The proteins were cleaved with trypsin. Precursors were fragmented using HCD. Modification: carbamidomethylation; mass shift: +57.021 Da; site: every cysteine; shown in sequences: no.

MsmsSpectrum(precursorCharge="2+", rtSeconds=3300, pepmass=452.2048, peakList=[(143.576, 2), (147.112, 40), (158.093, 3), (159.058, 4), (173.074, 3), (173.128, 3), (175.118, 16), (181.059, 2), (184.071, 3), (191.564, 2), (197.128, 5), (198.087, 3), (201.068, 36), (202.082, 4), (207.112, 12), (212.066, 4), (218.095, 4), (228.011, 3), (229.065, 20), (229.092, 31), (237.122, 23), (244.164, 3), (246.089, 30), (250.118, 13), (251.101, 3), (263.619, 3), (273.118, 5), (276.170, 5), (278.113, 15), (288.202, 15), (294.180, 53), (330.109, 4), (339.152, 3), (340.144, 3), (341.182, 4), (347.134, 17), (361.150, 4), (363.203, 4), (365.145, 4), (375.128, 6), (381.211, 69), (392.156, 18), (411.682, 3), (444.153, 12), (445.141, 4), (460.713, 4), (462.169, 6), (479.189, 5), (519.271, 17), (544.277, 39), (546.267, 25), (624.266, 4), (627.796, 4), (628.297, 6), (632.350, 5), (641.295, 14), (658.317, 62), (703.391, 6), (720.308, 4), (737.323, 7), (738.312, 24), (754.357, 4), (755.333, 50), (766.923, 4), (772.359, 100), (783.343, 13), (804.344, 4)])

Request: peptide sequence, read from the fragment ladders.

Given a precursor m/z of 452.2048 and a charge of 2+, the neutral mass equals 902.395 Da.

Series: y; read from: C-terminus; start: water plus a proton (19.018):
y1 147.112: +128.094 = K
y2 294.180: +147.068 = F
y3 381.211: +87.031 = S
y4 544.277: +163.066 = Y
y5 658.317: +114.040 = N
y6 772.359: +114.042 = N
The last y ion falls 131.04 short of MH+, which corresponds to M

Assigned peptide MNNYSFK, theoretical mass 902.396 Da.

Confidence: confident
Fragment ions: 772.359 (y6); 381.211 (y3); 658.317 (y5); 294.180 (y2); 755.333 (y6-NH3); 147.112 (y1); 544.277 (y4); 229.092 (internal-NN); 246.089 (b2); 229.065 (b2-NH3); 392.156 (internal-NNY); 347.134 (internal-NYS-H2O); 278.113 (internal-NY); 641.295 (y5-NH3); 250.118 (internal-NY-CO); 276.170 (y2-H2O); 479.189 (internal-NNYS); 365.145 (internal-NYS); 218.095 (a2); 363.203 (y3-H2O); 251.101 (internal-YS)